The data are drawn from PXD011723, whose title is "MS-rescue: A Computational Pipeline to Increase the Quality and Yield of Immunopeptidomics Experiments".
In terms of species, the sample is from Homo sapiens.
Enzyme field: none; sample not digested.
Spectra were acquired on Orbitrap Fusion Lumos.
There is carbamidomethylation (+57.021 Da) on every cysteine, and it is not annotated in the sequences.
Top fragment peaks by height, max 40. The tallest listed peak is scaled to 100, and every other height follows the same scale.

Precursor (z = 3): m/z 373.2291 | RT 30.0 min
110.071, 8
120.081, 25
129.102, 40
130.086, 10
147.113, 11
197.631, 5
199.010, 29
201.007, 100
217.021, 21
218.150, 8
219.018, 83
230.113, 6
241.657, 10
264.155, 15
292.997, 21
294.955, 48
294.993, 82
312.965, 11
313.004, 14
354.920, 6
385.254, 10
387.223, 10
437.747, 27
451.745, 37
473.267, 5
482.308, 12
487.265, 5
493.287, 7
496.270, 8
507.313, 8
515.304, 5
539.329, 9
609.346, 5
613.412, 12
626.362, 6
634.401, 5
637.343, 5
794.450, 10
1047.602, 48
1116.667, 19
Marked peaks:
m/z 129.102: y1-H2O
m/z 120.081: immonium F
m/z 613.412: y5
m/z 147.113: y1
m/z 130.086: y1-NH3
m/z 487.265: b4-H2O
Peptide matches:
* KTQFPQLKK	90%
Modified residues: none
Calculated mass: 1116.6655 Da
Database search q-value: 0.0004
Protein match: Structural maintenance of chromosomes protein 1B (SMC1B, Q8NDV3)
Precursor neutral mass: 1116.665 Da